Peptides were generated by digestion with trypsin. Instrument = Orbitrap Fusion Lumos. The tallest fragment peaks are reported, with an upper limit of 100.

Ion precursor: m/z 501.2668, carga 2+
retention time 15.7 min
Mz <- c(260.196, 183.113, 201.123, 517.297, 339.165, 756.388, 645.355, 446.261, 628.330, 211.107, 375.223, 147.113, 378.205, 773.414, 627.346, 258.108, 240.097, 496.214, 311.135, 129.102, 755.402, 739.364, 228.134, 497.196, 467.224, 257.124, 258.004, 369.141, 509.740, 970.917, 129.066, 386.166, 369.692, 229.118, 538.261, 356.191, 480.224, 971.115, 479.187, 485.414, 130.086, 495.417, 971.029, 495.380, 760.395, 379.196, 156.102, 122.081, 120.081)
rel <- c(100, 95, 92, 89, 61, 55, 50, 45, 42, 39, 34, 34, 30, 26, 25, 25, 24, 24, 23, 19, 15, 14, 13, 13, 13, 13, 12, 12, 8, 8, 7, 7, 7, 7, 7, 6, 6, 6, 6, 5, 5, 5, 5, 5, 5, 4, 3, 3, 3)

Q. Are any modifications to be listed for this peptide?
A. No modifications to list.

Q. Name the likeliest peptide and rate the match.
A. EVQQAADLK [99%]

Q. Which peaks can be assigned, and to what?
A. 147.113: y1 | 260.196: y2 | 375.223: y3 | 446.261: y4 | 517.297: y5 | 645.355: y6 | 773.414: y7 | 229.118: b2 | 129.102: y1-18 | 130.086: y1-17 | 627.346: y6-18 | 628.330: y6-17 | 755.402: y7-18 | 756.388: y7-17 | 378.205: y7-18(2+) | 211.107: b2-18 | 339.165: b3-18 | 467.224: b4-18 | 538.261: b5-18 | 201.123: a2 | 228.134: internal VQ | 257.124: internal QQ | 258.108: internal AAD | 356.191: internal VQQ | 386.166: internal QAAD

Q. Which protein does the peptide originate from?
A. ClpB protein (SS50377_15700, V6LIM3), residues 497 to 505.